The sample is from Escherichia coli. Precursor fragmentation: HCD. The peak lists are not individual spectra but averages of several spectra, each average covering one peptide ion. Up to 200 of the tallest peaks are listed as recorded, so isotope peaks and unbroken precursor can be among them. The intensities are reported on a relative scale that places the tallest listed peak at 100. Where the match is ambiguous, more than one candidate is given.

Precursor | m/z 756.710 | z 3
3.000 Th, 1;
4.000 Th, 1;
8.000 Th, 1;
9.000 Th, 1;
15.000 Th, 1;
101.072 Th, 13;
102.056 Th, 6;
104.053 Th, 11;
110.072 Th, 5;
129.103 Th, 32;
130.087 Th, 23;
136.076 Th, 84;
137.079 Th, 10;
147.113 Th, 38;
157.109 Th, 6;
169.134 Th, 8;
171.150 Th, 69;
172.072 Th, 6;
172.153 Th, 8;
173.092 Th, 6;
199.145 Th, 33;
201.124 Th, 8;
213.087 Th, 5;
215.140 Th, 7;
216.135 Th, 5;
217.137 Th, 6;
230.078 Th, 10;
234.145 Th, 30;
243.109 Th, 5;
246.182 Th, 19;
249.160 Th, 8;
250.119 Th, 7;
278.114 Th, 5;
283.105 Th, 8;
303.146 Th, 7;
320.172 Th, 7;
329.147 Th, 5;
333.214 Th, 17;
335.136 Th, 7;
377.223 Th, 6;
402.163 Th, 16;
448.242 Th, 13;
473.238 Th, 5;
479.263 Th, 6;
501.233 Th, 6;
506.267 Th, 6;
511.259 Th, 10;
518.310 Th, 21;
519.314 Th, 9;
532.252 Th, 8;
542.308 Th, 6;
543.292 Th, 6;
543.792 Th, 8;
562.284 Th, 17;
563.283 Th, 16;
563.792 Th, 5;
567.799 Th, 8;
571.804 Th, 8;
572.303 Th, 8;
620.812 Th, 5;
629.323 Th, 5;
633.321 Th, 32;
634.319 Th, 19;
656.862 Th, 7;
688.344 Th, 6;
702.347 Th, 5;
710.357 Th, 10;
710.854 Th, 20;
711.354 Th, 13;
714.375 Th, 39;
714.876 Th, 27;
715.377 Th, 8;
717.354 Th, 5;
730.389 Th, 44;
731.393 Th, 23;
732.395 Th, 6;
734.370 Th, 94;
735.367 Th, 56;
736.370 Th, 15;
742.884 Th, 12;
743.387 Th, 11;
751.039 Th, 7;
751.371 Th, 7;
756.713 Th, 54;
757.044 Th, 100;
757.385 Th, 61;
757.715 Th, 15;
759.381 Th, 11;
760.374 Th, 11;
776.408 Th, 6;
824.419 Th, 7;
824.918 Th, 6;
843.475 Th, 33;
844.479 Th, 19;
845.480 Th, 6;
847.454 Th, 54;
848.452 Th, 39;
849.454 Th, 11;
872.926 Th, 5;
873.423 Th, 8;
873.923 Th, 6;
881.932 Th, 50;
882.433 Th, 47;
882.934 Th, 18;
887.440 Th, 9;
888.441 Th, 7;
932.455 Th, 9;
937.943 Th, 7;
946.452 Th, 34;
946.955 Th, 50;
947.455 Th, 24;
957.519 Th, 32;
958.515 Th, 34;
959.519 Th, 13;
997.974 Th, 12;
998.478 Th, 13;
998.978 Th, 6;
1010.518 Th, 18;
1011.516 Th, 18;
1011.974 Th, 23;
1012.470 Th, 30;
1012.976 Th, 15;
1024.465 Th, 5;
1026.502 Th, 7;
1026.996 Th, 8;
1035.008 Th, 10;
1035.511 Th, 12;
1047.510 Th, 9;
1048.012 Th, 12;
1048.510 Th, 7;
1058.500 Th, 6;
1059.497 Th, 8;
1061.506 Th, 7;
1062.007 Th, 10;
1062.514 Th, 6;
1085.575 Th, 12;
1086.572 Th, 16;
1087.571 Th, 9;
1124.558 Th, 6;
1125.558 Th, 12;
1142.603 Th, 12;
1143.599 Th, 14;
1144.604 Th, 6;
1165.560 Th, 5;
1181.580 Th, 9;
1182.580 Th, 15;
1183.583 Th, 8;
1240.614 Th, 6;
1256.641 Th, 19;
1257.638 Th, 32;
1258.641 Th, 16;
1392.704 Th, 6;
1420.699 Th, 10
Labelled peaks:
147.113: y1 +K
234.145: y2 +S
333.214: y3 +V
448.242: y4 +D
562.284: y5 +N
633.321: y6 +A
734.370: y7 +T
847.454: y8 +L
1010.518: y9 +Y
199.145: b2 +VV
518.310: b4 +YR
730.389: b6 +PD
843.475: b7 +I
1061.506: b19^2
129.103: y1-H2O
130.087: y1-NH3
216.135: y2-H2O
171.150: a2
751.039: p-NH3^3
756.713: p^3
173.092: internal TA
213.087: internal PD
215.140: internal LT
230.078: internal ND
320.172: internal YR
329.147: internal NDV
402.163: internal TAND
532.252: internal YRPD
101.072: imm(Q)
136.076: imm(Y)
137.079: imm(Y) iso1
172.153: a2 iso1
519.314: b4 iso1
634.319: y6 iso1
731.393: b6 iso1
732.395: b6 iso2
735.367: y7 iso1
736.370: y7 iso2
751.371: p-NH3^3 iso1
757.044: p^3 iso1
757.385: p^3 iso2
757.715: p^3 iso3
844.479: b7 iso1
845.480: b7 iso2
848.452: y8 iso1
849.454: y8 iso2
1011.516: y9 iso1
1062.007: b19^2 iso1
1062.514: b19^2 iso2
Possible peptides:
* VVYRPDIN[+0.9840]QGN[+0.9840]YLTANDVSK, 0.65
* VVYRPDINQ[+0.9840]GN[+0.9840]YLTANDVSK, 0.30
Positional isomers that this scan does not fully resolve.
From protein: Outer membrane protein assembly factor BamE (bamE, P0A937); Protein positions: 26-45